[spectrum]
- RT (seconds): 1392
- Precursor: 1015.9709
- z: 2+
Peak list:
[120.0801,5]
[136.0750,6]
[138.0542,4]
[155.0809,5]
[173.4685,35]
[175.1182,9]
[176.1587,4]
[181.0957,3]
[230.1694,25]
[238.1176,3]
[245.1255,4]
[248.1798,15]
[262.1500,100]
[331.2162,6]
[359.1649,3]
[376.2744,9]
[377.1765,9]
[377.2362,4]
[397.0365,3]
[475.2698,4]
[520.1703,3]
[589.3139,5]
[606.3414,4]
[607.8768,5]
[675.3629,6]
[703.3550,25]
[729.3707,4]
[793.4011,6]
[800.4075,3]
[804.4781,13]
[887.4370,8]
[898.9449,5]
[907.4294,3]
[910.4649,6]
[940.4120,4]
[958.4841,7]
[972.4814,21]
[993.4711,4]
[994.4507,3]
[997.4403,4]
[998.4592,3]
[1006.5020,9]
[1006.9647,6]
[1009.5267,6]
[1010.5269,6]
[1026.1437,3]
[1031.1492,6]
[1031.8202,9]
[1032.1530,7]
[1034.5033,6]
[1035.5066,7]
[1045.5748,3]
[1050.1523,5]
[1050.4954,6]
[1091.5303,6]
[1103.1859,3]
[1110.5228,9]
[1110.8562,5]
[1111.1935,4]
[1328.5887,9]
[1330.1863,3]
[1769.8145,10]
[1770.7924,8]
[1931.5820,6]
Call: [TMT6plex]-TGSNNPSFGPTSMFN[Deamidated]SR
Estimated probability: 0.99
Formula: C83[13C]4H132N23[15N]O30S
Calculated mass: 2029.9366 Da
Precursor mass error: -4.6 ppm
Backbone bonds with an ion: 11 of 16
Source protein: MIF4G domain-containing protein (CTHT_0071550, G0SFP0)
Position in protein: 1510-1526
Precursor neutral mass: 2029.927 Da
Order taken from the database: G2-S3, P10-F14
Fragment annotation:
175.1182 → y(1)
262.1500 → y(2)
377.1765 → y(3)
940.4120 → y(8)
997.4403 → y(9)
1328.5887 → y(12)
331.2162 → b(1)
475.2698 → b(3)
589.3139 → b(4)
703.3550 → b(5)
800.4075 → b(6)
887.4370 → b(7)
1034.5033 → b(8)
1091.5303 → b(9)
245.1255 → y(2)-NH3
359.1649 → y(3)-H2O
675.3629 → a(5)
1006.9647 → precursor-H2O++
155.0809 → GP internal
120.0801 → imm. F
230.1694 → intact tag
1035.5066 → b(8) iso1

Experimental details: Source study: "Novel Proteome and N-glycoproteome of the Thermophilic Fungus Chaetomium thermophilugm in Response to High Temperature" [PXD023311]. This one is from Thermochaetoides thermophila. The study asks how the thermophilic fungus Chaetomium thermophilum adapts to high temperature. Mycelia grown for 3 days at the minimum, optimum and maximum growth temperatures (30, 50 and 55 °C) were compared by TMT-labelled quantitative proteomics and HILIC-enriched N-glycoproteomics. Recorded for this sample: strain: CGMCC 3.17990; material: mycelium; medium: CCM medium; time: 3 days growth; temperature: 30, 50 and 55 °C mixed in one TMT set; fraction: 10. Enzyme used for proteolysis: trypsin. Measured on Q Exactive Plus (HCD).